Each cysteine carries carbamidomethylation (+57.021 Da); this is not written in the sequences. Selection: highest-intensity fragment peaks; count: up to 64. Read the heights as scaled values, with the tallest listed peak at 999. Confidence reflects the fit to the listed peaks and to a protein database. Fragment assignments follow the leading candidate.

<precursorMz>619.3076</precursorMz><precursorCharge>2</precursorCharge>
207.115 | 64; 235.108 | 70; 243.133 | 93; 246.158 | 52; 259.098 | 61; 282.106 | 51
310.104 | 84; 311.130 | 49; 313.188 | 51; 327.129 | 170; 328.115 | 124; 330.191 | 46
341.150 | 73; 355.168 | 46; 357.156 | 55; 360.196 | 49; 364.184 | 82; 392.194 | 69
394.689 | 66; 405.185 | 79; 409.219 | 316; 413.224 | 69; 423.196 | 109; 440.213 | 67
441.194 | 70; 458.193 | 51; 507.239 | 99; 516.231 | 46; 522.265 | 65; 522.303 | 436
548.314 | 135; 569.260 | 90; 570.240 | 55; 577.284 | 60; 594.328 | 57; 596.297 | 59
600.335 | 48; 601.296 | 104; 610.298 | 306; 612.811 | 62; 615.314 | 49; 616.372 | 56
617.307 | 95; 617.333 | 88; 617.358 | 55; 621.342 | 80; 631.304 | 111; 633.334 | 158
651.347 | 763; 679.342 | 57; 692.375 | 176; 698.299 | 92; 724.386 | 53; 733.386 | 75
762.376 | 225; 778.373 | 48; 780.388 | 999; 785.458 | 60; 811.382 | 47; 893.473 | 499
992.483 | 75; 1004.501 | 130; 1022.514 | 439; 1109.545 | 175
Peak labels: 246.158: y2+, 409.219: y3+, 522.303: y4+, 651.347: y5+, 780.388: y6+, 893.473: y7+, 1022.514: y8+, 1109.545: y9+, 392.194: y3-NH3+, 633.334: y5-H2O+, 762.376: y6-H2O+, 1004.501: y8-H2O+, 327.129: b3-H2O+, 328.115: b3-NH3+, 440.213: b4-H2O+, 441.194: b4-NH3+, 569.260: b5-H2O+, 570.240: b5-NH3+, 698.299: b6-H2O+, 811.382: b7-H2O+, 610.298: prec-H2O++, 207.115: YA-CO internal, 235.108: YA internal, 243.133: EL internal
Candidate: QSELEEIYAR (0.99)
Chemical formula: C53H84N14O20
Calculated mass: 1236.5986 Da
Precursor error: +1.6 ppm
Intensity explained: 66%
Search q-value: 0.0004
Measured neutral mass: 1236.601 Da

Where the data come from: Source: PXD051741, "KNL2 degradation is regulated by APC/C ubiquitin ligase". The sample derives from Arabidopsis thaliana. Conditions of this sample: extract: IgG bead affinity purification, in-gel tryptic digest. Protein cleavage by trypsin. Measurements were performed with maXis as the instrument.